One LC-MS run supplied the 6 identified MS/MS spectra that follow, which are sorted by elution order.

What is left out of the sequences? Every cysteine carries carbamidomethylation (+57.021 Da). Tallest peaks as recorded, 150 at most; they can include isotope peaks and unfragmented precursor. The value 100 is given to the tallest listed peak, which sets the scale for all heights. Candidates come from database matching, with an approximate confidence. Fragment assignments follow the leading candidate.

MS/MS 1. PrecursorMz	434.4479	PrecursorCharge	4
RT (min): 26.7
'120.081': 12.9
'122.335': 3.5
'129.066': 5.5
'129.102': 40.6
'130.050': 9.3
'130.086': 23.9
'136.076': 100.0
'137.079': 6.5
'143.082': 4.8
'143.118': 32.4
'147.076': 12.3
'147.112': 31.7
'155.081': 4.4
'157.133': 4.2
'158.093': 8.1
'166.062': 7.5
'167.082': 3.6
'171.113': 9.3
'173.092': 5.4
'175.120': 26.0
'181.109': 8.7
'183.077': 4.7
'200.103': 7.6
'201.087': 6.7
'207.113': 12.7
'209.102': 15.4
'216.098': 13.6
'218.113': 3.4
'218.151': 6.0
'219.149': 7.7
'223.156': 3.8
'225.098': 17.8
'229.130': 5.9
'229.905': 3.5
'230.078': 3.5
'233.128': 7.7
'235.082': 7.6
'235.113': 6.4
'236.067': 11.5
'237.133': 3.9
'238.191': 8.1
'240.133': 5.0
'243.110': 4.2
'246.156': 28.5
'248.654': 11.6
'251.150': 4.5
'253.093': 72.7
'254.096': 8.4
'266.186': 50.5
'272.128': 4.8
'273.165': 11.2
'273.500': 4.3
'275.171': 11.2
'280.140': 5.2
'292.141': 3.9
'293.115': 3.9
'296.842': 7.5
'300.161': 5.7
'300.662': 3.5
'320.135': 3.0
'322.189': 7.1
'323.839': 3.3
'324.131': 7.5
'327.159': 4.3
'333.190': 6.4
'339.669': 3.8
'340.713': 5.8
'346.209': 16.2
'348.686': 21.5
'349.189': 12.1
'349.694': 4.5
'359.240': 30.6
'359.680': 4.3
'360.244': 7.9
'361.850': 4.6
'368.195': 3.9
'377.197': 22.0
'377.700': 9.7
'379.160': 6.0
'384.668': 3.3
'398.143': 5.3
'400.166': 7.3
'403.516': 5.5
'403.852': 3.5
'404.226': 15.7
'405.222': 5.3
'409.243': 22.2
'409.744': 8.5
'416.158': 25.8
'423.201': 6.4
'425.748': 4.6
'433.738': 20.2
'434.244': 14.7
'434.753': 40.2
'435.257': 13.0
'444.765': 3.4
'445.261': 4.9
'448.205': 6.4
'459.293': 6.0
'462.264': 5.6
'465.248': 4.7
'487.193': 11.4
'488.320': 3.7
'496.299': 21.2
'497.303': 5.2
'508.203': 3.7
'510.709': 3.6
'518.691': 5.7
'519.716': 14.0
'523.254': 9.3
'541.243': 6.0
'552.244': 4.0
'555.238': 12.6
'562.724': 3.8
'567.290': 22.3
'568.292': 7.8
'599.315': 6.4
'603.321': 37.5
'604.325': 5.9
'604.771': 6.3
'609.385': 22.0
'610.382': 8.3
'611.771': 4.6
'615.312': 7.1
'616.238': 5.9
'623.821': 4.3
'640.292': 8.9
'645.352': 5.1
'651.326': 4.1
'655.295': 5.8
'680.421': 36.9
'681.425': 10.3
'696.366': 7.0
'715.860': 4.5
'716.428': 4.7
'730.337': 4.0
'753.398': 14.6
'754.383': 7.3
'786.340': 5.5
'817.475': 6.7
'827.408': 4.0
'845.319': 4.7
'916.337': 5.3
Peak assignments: [(175.120, "y1"), (246.156, "y2"), (333.190, "y3"), (404.226, "y4"), (567.290, "y5"), (827.408, "y7"), (216.098, "b2"), (379.160, "b3"), (508.203, "b4"), (158.093, "y1-NH3"), (229.130, "y2-NH3"), (136.076, "imm Y"), (137.079, "imm Y M+1"), (568.292, "y5 M+1")]
Candidates:
* SQYETQGNPYYASAR (confidence 99%)
Modifications: none
Explained intensity: 16%
Protein: Propionyl CoA carboxylase beta subunit (lpg1827, Q5ZUH1)
Looks chimeric with: AVHDEKEFHDALAGAK (4+, m/z 435.22): y1 147.112, b2 171.113, y2 218.151, y3 275.171, y4 346.209, b4 423.201, y5 459.293, b5 552.244

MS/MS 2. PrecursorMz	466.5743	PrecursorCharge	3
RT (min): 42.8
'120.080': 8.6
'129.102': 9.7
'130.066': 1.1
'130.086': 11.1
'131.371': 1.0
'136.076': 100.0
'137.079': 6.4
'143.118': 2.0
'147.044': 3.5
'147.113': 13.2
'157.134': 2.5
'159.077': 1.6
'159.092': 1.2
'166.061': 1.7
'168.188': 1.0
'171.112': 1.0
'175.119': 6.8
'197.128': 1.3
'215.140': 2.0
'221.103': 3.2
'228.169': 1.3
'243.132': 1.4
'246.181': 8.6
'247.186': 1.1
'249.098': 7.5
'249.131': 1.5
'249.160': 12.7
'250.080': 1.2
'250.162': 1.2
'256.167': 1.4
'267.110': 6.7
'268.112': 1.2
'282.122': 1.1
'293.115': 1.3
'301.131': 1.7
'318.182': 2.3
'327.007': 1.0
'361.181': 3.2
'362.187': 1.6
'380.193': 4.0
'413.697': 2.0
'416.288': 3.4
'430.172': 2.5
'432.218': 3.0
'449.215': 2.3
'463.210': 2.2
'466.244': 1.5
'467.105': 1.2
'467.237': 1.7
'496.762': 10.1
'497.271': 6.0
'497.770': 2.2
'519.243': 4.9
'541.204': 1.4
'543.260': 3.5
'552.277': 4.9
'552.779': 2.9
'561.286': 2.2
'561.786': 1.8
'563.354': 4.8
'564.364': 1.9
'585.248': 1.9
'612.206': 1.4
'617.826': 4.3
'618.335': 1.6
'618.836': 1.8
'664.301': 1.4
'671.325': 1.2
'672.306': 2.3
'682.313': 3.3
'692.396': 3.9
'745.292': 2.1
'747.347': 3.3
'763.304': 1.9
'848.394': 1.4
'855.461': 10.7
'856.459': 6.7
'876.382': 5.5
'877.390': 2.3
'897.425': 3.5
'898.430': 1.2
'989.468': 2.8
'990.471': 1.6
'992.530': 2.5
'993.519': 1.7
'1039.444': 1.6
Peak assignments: [(147.113, "y1"), (246.181, "y2"), (416.288, "y4"), (563.354, "y5"), (692.396, "y6"), (855.461, "y7"), (992.530, "y8"), (496.762, "y8^2"), (561.286, "y9^2"), (617.826, "y10^2"), (543.260, "b4"), (1039.444, "b8"), (129.102, "y1-H2O"), (130.086, "y1-NH3"), (228.169, "y2-H2O"), (552.277, "y9-H2O^2"), (249.160, "a2"), (143.118, "int GL-CO"), (171.112, "int GL"), (215.140, "int LE-CO"), (243.132, "int LE"), (249.098, "int EH-H2O"), (267.110, "int EH"), (293.115, "int YE"), (301.131, "int HY"), (318.182, "int FGL"), (380.193, "int LEH"), (430.172, "int EHY"), (120.080, "imm F"), (136.076, "imm Y"), (137.079, "imm Y M+1"), (247.186, "y2 M+1"), (250.162, "a2 M+1"), (268.112, "int EH M+1"), (552.779, "y9-H2O^2 M+1"), (561.786, "y9^2 M+1"), (856.459, "y7 M+1")]
Candidates:
* YLEHYEFGLVK (confidence 99%)
Modifications: none
Explained intensity: 71%
Protein: Glycerol-3-phosphate dehydrogenase (glpD, Q5ZVM7)
Looks chimeric with: TAHSMGIQAIAVYSAADR (4+, m/z 466.24): y1 175.119, y3 361.181, y4 432.218, b6 585.248, y6 682.313, b9 897.425

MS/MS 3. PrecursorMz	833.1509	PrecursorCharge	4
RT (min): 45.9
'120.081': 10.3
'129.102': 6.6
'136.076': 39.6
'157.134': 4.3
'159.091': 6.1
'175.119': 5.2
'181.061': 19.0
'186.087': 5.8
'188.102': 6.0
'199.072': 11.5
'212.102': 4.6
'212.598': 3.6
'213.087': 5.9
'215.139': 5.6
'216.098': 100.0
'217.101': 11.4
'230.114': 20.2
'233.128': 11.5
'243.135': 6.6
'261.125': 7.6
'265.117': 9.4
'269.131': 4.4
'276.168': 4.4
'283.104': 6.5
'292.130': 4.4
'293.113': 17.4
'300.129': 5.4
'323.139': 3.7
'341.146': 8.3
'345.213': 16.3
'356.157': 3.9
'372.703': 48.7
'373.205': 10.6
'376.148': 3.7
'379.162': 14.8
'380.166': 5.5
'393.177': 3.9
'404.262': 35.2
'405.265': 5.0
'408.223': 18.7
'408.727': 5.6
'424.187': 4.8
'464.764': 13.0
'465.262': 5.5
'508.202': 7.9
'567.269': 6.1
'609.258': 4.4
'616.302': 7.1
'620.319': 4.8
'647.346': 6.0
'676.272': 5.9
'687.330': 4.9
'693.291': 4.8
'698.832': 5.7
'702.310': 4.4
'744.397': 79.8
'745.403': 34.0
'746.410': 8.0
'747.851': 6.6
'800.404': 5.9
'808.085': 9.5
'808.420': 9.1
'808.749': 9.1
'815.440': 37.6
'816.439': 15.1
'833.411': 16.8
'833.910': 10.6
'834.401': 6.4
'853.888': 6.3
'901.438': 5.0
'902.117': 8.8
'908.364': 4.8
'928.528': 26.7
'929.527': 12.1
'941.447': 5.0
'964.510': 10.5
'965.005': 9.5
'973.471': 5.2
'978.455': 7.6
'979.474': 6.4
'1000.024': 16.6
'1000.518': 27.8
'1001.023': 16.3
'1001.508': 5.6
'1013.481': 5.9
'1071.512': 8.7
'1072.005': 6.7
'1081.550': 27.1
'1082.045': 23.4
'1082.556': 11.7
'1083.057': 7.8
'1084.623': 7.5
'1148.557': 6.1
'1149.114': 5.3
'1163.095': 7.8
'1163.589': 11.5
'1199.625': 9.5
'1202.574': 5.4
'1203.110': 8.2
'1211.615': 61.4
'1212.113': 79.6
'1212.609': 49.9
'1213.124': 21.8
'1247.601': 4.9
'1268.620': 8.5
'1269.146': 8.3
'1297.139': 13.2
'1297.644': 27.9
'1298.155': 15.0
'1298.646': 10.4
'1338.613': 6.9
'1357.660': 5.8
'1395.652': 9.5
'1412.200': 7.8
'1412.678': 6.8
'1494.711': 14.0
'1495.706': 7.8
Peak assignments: [(404.262, "y3"), (647.346, "y5"), (744.397, "y6"), (372.703, "y6^2"), (815.440, "y7"), (408.223, "y7^2"), (928.528, "y8"), (464.764, "y8^2"), (1084.623, "y10"), (1199.625, "y11"), (964.510, "y17^2"), (1000.024, "y18^2"), (1081.550, "y19^2"), (1163.095, "y20^2"), (1211.615, "y21^2"), (808.085, "y21^3"), (1268.620, "y22^2"), (1297.139, "y23^2"), (216.098, "b2"), (379.162, "b3"), (508.202, "b4"), (609.258, "b5"), (908.364, "b8"), (129.102, "y1-H2O"), (1297.644, "y12-NH3"), (1203.110, "y21-NH3^2"), (199.072, "b2-NH3"), (188.102, "a2"), (186.087, "int QG"), (212.102, "int NP"), (230.114, "int TQ"), (233.128, "int PY-CO"), (261.125, "int PY"), (265.117, "int YE-CO"), (292.130, "int QY"), (293.113, "int YE"), (300.129, "int QGN"), (341.146, "int PQD"), (393.177, "int YASA"), (424.187, "int PYY"), (136.076, "imm Y"), (159.091, "imm W"), (217.101, "b2 M+1"), (373.205, "y6^2 M+1"), (380.166, "b3 M+1"), (405.265, "y3 M+1"), (408.727, "y7^2 M+1"), (465.262, "y8^2 M+1"), (745.403, "y6 M+1"), (746.410, "y6 M+2"), (808.420, "y21^3 M+1"), (808.749, "y21^3 M+2"), (816.439, "y7 M+1"), (929.527, "y8 M+1"), (965.005, "y17^2 M+1"), (1000.518, "y18^2 M+1"), (1001.023, "y18^2 M+2"), (1082.045, "y19^2 M+1"), (1082.556, "y19^2 M+2"), (1083.057, "y19^2 M+3"), (1163.589, "y20^2 M+1"), (1212.113, "y21^2 M+1"), (1212.609, "y21^2 M+2"), (1298.646, "y12-NH3 M+1")]
Candidates:
* SQYETQGNPYYASARLWDDGVIAPQDTRK (confidence 99%)
Modifications: none
Explained intensity: 75%
Protein: Propionyl CoA carboxylase beta subunit (lpg1827, Q5ZUH1)

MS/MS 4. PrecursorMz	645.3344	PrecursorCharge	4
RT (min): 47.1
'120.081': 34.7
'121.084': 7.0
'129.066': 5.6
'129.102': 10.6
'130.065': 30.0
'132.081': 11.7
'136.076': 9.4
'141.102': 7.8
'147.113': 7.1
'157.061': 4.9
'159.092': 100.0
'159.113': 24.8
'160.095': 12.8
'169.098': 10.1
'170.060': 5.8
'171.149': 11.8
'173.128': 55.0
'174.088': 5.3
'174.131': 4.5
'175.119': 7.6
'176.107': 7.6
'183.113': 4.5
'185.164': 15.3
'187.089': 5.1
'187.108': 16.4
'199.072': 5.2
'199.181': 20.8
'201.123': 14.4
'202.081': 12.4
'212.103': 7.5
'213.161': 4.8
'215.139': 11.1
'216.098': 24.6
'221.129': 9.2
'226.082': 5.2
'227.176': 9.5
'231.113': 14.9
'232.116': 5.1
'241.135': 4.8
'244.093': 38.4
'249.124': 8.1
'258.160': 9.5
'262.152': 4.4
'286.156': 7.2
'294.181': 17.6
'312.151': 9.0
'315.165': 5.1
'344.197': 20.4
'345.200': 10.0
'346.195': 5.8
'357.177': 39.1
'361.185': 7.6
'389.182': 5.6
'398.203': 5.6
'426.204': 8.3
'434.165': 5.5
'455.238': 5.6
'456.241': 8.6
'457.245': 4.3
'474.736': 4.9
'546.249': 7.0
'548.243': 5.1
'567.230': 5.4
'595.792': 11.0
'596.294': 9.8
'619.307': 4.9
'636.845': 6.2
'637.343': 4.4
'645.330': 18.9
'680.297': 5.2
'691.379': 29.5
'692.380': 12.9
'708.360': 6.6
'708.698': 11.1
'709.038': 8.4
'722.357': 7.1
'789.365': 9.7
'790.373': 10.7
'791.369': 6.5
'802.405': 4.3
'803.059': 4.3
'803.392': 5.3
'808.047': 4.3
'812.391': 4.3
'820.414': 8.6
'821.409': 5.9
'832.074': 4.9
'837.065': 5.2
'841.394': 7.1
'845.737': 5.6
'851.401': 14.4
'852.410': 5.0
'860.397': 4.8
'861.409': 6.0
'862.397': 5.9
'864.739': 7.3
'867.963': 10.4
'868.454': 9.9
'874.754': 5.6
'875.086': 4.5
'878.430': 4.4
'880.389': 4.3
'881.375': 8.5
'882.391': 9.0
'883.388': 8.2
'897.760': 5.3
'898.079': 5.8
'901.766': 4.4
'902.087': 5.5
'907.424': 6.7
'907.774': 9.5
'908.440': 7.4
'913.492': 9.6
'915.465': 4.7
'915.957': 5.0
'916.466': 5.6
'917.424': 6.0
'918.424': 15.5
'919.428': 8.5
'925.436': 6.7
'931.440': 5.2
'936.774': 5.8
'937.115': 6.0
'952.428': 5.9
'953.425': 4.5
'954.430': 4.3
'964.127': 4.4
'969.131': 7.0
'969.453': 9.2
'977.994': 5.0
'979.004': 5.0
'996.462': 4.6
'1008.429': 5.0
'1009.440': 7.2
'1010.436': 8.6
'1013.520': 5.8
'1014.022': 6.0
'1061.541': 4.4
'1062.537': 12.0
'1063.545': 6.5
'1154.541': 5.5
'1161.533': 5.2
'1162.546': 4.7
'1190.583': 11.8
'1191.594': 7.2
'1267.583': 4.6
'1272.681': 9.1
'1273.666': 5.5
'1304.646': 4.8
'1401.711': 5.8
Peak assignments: [(147.113, "y1"), (294.181, "y2"), (691.379, "y6"), (346.195, "y6^2"), (820.414, "y7"), (1062.537, "y9"), (1272.681, "y11"), (636.845, "y11^2"), (1401.711, "y12"), (867.963, "y15^2"), (977.994, "y17^2"), (1013.520, "y18^2"), (708.360, "y19^3"), (244.093, "b2"), (357.177, "b3"), (456.241, "b4"), (129.102, "y1-H2O"), (802.405, "y7-H2O"), (226.082, "b2-H2O"), (216.098, "a2"), (389.182, "int PAGY"), (398.203, "int PGKD"), (120.081, "imm F"), (136.076, "imm Y"), (121.084, "imm F M+1"), (457.245, "b4 M+1"), (637.343, "y11^2 M+1"), (692.380, "y6 M+1"), (708.698, "y19^3 M+1"), (709.038, "y19^3 M+2"), (1014.022, "y18^2 M+1"), (1063.545, "y9 M+1")]
Candidates:
* NELVPAGYPHVEPLEIEPGKDFK (confidence 99%)
Modifications: none
Explained intensity: 26%
Protein: Trigger factor (tig, Q5ZUD8)

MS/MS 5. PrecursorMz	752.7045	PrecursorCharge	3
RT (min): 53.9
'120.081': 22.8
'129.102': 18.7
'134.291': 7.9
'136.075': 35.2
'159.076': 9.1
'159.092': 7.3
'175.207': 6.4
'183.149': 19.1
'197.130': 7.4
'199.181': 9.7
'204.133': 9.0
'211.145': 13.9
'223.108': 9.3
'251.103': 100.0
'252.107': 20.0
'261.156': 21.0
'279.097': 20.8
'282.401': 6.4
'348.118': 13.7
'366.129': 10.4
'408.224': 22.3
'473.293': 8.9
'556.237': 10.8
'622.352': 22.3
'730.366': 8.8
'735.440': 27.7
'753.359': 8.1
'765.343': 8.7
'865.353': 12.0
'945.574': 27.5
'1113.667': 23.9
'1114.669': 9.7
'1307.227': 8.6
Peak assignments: [(204.133, "y2"), (261.156, "y3"), (408.224, "y4"), (622.352, "y6"), (735.440, "y7"), (945.574, "y9"), (473.293, "y9^2"), (1113.667, "y11"), (279.097, "b2"), (366.129, "b3"), (129.102, "y1-H2O"), (348.118, "b3-H2O"), (251.103, "a2"), (183.149, "int PI-CO"), (211.145, "int PI"), (252.107, "int NH"), (120.081, "imm F"), (136.075, "imm Y"), (1114.669, "y11 M+1")]
Candidates:
* DYSYEFNHSPAPIITIFGGK (confidence 90%)
Modifications: none
Explained intensity: 79%
Protein: Glycerol-3-phosphate dehydrogenase (glpD, Q5ZVM7)

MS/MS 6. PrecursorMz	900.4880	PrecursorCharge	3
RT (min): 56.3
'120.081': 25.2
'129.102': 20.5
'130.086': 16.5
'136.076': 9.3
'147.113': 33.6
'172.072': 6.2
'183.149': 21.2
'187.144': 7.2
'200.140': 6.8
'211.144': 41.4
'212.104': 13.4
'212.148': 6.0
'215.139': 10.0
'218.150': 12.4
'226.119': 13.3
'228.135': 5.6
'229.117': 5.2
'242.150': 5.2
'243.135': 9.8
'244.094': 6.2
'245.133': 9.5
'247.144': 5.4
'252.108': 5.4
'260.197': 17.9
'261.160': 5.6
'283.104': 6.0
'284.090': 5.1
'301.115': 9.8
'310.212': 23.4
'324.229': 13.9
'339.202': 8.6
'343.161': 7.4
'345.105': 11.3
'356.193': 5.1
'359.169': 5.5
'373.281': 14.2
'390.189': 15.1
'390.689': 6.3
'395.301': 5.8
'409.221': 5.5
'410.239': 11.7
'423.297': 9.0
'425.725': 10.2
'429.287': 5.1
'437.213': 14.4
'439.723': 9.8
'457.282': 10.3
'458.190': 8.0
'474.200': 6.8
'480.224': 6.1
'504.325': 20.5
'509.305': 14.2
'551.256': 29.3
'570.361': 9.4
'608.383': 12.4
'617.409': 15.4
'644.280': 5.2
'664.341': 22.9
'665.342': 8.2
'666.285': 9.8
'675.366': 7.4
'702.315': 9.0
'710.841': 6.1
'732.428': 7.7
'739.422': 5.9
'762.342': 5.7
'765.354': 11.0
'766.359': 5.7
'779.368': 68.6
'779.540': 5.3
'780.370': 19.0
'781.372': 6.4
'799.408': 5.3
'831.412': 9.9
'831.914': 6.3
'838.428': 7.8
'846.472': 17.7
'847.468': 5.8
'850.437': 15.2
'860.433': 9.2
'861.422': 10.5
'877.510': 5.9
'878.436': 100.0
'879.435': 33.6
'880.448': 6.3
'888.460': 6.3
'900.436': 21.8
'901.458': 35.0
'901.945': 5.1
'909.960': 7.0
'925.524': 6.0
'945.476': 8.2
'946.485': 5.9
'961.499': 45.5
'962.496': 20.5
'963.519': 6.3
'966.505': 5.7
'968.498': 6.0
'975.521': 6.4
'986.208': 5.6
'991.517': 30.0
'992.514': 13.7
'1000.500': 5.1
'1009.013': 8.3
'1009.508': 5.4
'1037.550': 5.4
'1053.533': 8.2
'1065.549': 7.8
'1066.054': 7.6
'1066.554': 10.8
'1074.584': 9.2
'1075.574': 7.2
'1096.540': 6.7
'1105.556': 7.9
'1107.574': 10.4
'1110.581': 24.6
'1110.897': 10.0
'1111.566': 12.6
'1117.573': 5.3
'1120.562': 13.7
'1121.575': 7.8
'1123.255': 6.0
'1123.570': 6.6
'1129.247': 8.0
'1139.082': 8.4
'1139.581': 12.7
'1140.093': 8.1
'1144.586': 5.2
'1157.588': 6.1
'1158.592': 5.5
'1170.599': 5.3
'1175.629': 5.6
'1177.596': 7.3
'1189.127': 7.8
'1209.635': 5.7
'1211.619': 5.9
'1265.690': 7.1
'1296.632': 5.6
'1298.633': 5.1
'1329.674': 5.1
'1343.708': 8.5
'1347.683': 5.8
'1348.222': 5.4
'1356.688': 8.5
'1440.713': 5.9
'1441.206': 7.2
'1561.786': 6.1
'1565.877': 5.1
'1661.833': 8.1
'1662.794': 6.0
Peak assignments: [(147.113, "y1"), (218.150, "y2"), (675.366, "y7"), (838.428, "y8"), (1110.581, "y11"), (1209.635, "y12"), (1356.688, "y13"), (1661.833, "y16"), (831.412, "y16^2"), (1009.013, "y19^2"), (1065.549, "y20^2"), (1139.082, "y21^2"), (211.144, "b2"), (324.229, "b3"), (423.297, "b4"), (570.361, "b5"), (129.102, "y1-H2O"), (130.086, "y1-NH3"), (200.140, "y2-H2O"), (457.282, "y5-H2O"), (1000.500, "y19-NH3^2"), (183.149, "a2"), (395.301, "a4"), (242.150, "int GIA"), (310.212, "int PLV"), (356.193, "int LQN"), (120.081, "imm F"), (136.076, "imm Y"), (212.148, "b2 M+1"), (831.914, "y16^2 M+1"), (1009.508, "y19^2 M+1"), (1066.054, "y20^2 M+1"), (1066.554, "y20^2 M+2"), (1139.581, "y21^2 M+1"), (1140.093, "y21^2 M+2")]
Candidates:
* IPLVFLQNITGFM(ox)VGSKYEASGIAK (confidence 99%)
Modifications: oxidation on M13
Explained intensity: 25%
Protein: Propionyl CoA carboxylase beta subunit (lpg1827, Q5ZUH1)

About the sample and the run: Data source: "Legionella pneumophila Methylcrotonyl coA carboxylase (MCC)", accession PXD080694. The study covers Legionella pneumophila subsp. pneumophila and Legionella pneumophila subsp. pneumophila str. Philadelphia 1. Endogenous methylcrotonyl-CoA carboxylase from Legionella pneumophila was purified by affinity chromatography and resolved by SDS-PAGE. Excised gel bands were analysed by mass spectrometry to confirm the protein components identified in the cryo-EM structure. Experimental condition: strain: Philadelphia 1 (ATCC 33152); extract: StrepXT affinity purification, SDS-PAGE gel band. The digest was prepared with trypsin. Note that the instrument was Orbitrap Exploris 240.